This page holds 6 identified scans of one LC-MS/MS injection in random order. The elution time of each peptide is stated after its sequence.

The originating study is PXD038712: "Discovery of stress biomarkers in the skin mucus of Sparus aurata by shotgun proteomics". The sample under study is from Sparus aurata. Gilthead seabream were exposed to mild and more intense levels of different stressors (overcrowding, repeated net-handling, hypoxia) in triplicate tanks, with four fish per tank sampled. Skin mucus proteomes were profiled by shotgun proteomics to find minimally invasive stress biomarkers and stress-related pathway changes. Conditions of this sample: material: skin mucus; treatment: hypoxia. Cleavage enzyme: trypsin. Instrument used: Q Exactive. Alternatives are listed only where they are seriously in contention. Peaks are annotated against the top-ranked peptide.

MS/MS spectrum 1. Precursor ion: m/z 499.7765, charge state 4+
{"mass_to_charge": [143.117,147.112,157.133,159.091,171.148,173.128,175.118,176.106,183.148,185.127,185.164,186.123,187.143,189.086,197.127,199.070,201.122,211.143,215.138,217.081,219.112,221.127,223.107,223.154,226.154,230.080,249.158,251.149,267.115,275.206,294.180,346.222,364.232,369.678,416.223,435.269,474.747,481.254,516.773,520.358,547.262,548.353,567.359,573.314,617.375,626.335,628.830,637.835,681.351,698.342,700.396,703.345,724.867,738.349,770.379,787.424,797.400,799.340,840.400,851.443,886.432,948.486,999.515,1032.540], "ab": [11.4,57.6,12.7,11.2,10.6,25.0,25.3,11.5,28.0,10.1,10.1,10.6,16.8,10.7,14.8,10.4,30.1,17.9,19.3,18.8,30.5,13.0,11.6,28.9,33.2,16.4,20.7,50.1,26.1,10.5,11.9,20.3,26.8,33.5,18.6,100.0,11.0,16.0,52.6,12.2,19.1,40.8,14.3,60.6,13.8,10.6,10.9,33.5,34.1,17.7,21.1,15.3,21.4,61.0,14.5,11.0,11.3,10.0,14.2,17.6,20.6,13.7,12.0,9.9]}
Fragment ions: [(147.112, "y1"), (157.133, "internal LA-CO"), (173.128, "internal LS-CO"), (185.127, "internal LA"), (189.086, "internal SE-CO"), (199.070, "internal SE-H2O"), (201.122, "internal LS"), (217.081, "internal SE"), (223.154, "a2"), (251.149, "b2"), (275.206, "y2"), (346.222, "b3-H2O"), (364.232, "b3"), (435.269, "b4"), (481.254, "y8^2"), (516.773, "y9^2"), (520.358, "a5"), (548.353, "b5"), (573.314, "y10^2"), (617.375, "b6-H2O"), (628.830, "y11-H2O^2"), (637.835, "y11^2"), (681.351, "y12^2"), (724.867, "y13^2"), (1032.540, "y9")]
Leading candidate: HLLALSSELANARDETKK
Certainty: 99%
tR = 79.0 min

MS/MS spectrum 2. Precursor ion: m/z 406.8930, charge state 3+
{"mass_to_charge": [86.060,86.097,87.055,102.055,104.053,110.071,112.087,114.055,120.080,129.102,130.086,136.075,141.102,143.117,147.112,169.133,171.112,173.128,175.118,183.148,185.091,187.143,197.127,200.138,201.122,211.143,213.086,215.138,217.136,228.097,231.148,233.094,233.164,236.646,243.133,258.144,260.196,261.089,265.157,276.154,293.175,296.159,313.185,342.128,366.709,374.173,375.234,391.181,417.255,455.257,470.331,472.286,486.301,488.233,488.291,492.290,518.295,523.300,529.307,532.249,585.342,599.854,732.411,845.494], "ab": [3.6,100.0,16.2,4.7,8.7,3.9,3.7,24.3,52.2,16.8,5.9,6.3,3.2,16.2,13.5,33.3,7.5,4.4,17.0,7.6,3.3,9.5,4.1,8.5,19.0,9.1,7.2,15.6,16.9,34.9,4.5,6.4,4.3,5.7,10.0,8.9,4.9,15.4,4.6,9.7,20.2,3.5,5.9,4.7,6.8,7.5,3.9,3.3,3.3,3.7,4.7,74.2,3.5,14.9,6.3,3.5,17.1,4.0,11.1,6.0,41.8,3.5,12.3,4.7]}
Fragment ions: [(86.097, "imm L/I"), (87.055, "imm N"), (102.055, "imm E"), (104.053, "imm M"), (112.087, "imm R-NH3"), (120.080, "imm F"), (175.118, "y1"), (217.136, "a2"), (293.175, "y5^2"), (366.709, "y6^2"), (374.173, "b3"), (417.255, "y3"), (488.291, "y4"), (585.342, "y5"), (732.411, "y6"), (845.494, "y7")]
Leading candidate: LMELFPANKR
Certainty: 99%
tR = 69.2 min

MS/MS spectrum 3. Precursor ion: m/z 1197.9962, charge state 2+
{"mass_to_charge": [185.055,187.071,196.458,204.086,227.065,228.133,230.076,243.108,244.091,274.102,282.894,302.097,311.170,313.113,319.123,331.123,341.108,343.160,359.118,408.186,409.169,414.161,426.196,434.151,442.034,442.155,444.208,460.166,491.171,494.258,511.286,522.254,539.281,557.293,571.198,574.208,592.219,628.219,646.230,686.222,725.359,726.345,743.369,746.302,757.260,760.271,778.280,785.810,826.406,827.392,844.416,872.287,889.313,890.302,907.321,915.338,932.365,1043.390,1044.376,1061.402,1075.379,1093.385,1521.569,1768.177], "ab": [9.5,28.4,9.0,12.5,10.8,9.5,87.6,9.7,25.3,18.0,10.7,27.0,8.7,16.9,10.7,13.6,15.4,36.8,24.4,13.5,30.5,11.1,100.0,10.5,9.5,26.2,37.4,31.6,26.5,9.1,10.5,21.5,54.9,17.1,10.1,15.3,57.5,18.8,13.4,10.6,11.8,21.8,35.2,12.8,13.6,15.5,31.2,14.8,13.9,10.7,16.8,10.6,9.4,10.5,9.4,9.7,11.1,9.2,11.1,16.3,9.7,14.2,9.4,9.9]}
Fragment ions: [(187.071, "internal AD"), (228.133, "internal NL"), (230.076, "b2"), (243.108, "internal NQ"), (244.091, "y2-H2O"), (274.102, "internal TGD"), (302.097, "y3-NH3"), (313.113, "internal SEN-H2O"), (319.123, "y3"), (331.123, "internal SEN"), (343.160, "b3"), (359.118, "internal GDGE"), (426.196, "b4-H2O"), (434.151, "y4"), (444.208, "b4"), (491.171, "y5"), (539.281, "b5-H2O"), (557.293, "b5"), (574.208, "y6-H2O"), (592.219, "y6"), (725.359, "b6-H2O"), (726.345, "b6-NH3"), (743.369, "b6"), (760.271, "y8-H2O"), (778.280, "y8"), (826.406, "b7-H2O"), (827.392, "b7-NH3"), (844.416, "b7"), (889.313, "y9-H2O"), (890.302, "y9-NH3"), (907.321, "y9"), (1075.379, "y11-H2O"), (1093.385, "y11")]
Leading candidate: DNLTLWTSENQADEGETGDGEN
Certainty: 99%
tR = 122.3 min

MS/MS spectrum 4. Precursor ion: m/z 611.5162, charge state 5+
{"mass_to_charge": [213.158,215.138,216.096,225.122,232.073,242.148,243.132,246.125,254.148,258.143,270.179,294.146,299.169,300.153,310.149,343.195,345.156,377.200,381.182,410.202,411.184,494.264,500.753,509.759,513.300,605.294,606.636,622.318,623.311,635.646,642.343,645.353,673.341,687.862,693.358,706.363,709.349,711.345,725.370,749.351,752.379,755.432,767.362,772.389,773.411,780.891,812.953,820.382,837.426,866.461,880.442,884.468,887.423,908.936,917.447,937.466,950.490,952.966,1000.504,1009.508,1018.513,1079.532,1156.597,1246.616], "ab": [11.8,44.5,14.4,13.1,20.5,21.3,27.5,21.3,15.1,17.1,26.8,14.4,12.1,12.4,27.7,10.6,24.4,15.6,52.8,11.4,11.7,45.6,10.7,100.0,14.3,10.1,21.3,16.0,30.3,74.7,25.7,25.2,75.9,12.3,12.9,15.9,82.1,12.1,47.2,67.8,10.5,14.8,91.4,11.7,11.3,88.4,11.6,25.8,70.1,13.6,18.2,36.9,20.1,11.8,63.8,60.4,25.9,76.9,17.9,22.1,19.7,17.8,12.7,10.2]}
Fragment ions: [(213.158, "internal VI"), (215.138, "internal IT"), (225.122, "internal LE-H2O"), (232.073, "internal AC(cam)"), (243.132, "internal LE"), (258.143, "y2-H2O"), (270.179, "internal LGV"), (300.153, "internal IGE"), (310.149, "b3"), (345.156, "internal IAC(cam)"), (377.200, "y3"), (381.182, "b4"), (494.264, "b5"), (500.753, "y9-H2O^2"), (509.759, "y9^2"), (605.294, "b6-H2O"), (623.311, "b6"), (635.646, "y17^3"), (673.341, "y18^3"), (687.862, "y12^2"), (706.363, "y19^3"), (725.370, "y20^3"), (749.351, "b8-H2O"), (752.379, "y13^2"), (767.362, "b8"), (780.891, "y14^2"), (837.426, "y15^2"), (880.442, "b9"), (908.936, "y16-NH3^2"), (917.447, "y16^2"), (937.466, "b10"), (952.966, "y17^2"), (1000.504, "y9-H2O"), (1009.508, "y18^2"), (1018.513, "y9"), (1246.616, "y11")]
Leading candidate: TAHALESGLGVIAC(cam)IGEKLDEREGGITEK
Certainty: 99%
tR = 141.9 min

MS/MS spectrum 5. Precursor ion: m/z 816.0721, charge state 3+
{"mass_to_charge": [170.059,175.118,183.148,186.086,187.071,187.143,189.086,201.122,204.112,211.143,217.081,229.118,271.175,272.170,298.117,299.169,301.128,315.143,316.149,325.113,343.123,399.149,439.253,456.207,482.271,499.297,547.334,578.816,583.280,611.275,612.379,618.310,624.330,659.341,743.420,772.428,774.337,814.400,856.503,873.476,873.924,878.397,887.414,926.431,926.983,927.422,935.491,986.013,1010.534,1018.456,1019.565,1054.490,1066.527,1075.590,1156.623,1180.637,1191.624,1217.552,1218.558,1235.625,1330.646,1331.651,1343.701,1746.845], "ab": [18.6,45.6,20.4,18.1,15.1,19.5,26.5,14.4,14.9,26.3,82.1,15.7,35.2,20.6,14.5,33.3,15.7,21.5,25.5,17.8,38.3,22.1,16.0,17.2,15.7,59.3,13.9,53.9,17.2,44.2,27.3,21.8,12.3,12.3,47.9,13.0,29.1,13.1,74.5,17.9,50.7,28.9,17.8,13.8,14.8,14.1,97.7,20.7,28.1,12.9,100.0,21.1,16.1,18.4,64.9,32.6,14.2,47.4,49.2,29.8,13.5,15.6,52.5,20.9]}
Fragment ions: [(175.118, "y1"), (189.086, "a2"), (217.081, "b2"), (271.175, "y2-NH3"), (316.149, "b3"), (659.341, "y6"), (772.428, "y7"), (873.476, "y8"), (926.983, "y18-NH3^2"), (935.491, "y18^2"), (986.013, "y19^2"), (1010.534, "y9"), (1180.637, "y11"), (1343.701, "y12")]
Leading candidate: SEVC(cam)TPGGTTIYGLHTLEQGGLR
Certainty: 99%
Apparently also in the isolation window: DASSIHYLMLPQVR, 2+, precursor 815.42. Ions: b2 187.071, y4 499.297, b6 611.275, y5 612.379, y6 743.420, b7 774.337, y7 856.503, b9 1018.456, y8 1019.565, y9 1156.623
tR = 106.7 min

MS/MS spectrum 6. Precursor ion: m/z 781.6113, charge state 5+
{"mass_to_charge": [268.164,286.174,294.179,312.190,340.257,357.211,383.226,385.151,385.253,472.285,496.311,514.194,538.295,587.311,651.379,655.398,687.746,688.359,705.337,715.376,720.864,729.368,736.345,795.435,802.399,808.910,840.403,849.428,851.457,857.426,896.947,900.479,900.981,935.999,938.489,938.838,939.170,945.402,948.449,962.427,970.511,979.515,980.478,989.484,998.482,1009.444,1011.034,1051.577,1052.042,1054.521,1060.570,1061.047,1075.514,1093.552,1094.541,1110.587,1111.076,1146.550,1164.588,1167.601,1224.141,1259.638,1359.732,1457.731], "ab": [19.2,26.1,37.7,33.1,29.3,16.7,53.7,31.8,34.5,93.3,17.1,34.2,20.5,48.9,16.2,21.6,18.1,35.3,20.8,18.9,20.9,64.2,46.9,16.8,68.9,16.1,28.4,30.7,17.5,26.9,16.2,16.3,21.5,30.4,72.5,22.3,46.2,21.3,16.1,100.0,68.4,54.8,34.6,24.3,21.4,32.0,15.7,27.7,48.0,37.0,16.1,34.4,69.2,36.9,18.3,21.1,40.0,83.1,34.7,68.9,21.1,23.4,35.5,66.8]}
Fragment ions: [(268.164, "internal TIA-H2O"), (286.174, "internal TIA"), (294.179, "internal PLT-H2O"), (312.190, "internal PLT"), (340.257, "b3"), (383.226, "internal PTIA"), (385.253, "y3"), (472.285, "y4"), (496.311, "internal PTIAL"), (587.311, "y5"), (655.398, "b6"), (688.359, "y6"), (705.337, "internal PRADHQ"), (729.368, "y13^2"), (802.399, "y7"), (900.479, "b16^2"), (900.981, "b16^2 iso1"), (935.999, "b17^2"), (945.402, "y8-NH3"), (962.427, "y8"), (970.511, "b18-H2O^2"), (979.515, "b18^2"), (1052.042, "b19-H2O^2"), (1061.047, "b19^2"), (1075.514, "y9"), (1110.587, "b20^2"), (1146.550, "y10"), (1167.601, "b21^2"), (1224.141, "b22^2"), (1259.638, "y11"), (1359.732, "b12"), (1457.731, "y13")]
Leading candidate: LLIVTDPRADHQPLTEASYVNIPTIALC(cam)NTDSPLR
Certainty: 99%
tR = 142.5 min